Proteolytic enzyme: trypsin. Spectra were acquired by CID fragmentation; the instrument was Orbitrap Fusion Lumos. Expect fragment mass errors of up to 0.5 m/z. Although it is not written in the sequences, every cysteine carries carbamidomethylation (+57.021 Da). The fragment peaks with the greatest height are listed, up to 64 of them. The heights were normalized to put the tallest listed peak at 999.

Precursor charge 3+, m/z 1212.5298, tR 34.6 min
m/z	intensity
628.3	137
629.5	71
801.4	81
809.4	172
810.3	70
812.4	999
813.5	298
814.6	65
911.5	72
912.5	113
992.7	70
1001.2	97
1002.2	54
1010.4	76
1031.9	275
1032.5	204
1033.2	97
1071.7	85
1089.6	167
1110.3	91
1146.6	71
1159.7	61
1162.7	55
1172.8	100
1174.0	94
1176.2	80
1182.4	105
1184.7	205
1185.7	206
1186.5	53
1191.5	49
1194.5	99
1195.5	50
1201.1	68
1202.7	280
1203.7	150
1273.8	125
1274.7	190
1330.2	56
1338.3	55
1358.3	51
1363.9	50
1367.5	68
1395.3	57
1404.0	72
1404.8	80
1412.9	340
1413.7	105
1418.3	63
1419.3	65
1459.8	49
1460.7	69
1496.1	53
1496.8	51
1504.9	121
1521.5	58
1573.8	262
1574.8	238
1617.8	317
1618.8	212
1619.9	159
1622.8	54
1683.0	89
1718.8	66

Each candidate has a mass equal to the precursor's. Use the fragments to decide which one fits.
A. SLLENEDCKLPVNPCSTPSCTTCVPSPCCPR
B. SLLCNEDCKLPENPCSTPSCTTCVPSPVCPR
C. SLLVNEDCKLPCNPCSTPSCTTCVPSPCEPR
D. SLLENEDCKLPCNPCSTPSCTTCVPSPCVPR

Candidate D, SLLENEDCKLPCNPCSTPSCTTCVPSPCVPR. Count the b and y ions that match: 8 for A, 20 for B, 4 for C and 23 for D.

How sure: 99%
Peak assignments: 812.4 (y7) | 1412.9 (b24^2) | 1617.8 (y14) | 813.5 (y7 13C) | 1202.7 (b10) | 1031.9 (y18^2) | 1573.8 (b13) | 1574.8 (b13 13C) | 1618.8 (y14 13C) | 809.4 (y14^2) | 1089.6 (b9) | 1203.7 (b10 13C) | 628.3 (y5) | 1504.9 (b26^2) | 1182.4 (b20^2) | 1001.2 (b17-H2O^2) | 1683.0 (b29^2) | 801.4 (b7) | 911.5 (y8) | 629.5 (y5 13C) | 1718.8 (y15) | 1418.3 (y24^2) | 1338.3 (y23^2) | 1459.8 (b12)